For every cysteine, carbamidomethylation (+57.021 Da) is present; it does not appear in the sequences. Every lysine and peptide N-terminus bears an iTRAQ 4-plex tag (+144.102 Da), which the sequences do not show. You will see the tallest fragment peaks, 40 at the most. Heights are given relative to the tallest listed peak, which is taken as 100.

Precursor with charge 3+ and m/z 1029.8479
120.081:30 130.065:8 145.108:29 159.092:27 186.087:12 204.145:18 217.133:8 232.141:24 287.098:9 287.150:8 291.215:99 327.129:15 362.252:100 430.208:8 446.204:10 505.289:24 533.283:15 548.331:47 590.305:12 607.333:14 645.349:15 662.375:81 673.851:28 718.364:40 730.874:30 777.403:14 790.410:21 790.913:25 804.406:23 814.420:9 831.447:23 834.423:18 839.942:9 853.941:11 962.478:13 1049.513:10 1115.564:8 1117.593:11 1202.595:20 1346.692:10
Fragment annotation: {"291.215": "y1", "362.252": "y2", "548.331": "y3", "662.375": "y4", "777.403": "y5", "834.423": "y6", "962.478": "y8", "1049.513": "y9", "232.141": "b1", "533.283": "b4", "590.305": "b5", "718.364": "b6", "831.447": "b7", "1346.692": "b11", "673.851": "b11^2", "730.874": "b12^2", "804.406": "b13^2", "853.941": "b14^2", "645.349": "y4-17", "814.420": "b7-17", "1117.593": "b9-17", "607.333": "b10-18^2", "204.145": "a1", "505.289": "a4", "186.087": "int GQ", "287.098": "int GN(+0.98)N", "327.129": "int PDN", "430.208": "int PFGQ", "120.081": "F immonium", "159.092": "W immonium", "145.108": "tag ion"}
First choice: SGPFGQIFRPDNFVFGQSGAGN(+0.98)NWAK
Posterior probability: 98%
Close rivals: none found
PTMs: deamidation on N22
Formula: C136[13C]6H203N37[15N]2O39
Monoisotopic mass: 3086.5242 Da
Mass error: -0.8 ppm
Bonds covered: 17 of 25
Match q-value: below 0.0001
Residues whose order the peaks leave open: G2-F4, F8-D11, F15-Q17, G19-A20

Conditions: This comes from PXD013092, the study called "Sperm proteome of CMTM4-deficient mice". Organism(s): Mus musculus. Sample details: material: sperm; itraq mix: Cmtm4 knockout and wild type. Proteins were proteolysed with trypsin. Instrument: Q Exactive.